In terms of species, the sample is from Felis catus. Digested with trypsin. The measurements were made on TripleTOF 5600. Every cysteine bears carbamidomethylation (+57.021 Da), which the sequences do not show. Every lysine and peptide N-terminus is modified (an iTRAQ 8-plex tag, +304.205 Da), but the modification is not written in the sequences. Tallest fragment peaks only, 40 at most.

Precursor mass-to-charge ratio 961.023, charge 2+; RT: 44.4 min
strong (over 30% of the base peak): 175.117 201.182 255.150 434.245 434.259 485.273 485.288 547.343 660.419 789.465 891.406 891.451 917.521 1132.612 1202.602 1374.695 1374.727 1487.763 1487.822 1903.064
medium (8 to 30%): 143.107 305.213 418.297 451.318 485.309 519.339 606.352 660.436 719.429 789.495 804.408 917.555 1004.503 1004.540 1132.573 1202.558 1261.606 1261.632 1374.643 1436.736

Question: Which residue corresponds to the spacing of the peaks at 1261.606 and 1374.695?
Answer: Between the peaks lies a gap of 113.089, matching leucine or isoleucine (L/I), for which the residue mass is 113.084.

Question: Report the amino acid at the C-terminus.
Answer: Arginine (R).

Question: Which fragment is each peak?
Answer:
ion	m/z
y1	175.117
y4	485.288
y7	804.408
y9	1004.503
y10	1132.573
y11	1261.606
y12	1374.695
y13	1487.763
b1	434.259
b2	547.343
b3	660.419
b4	789.465
b5	917.521
b10	1436.736
y2-NH3	255.150
a2	519.339
whole tag	305.213

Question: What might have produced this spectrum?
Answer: ELLEQISGFDNVPR (prob. 0.99)

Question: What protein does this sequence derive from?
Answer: Ly1 antibody reactive (LYAR, A0ABI7ZZD2), residues 96 to 109.

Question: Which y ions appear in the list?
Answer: y1, y4, y7, y9, y10, y11, y12 and y13.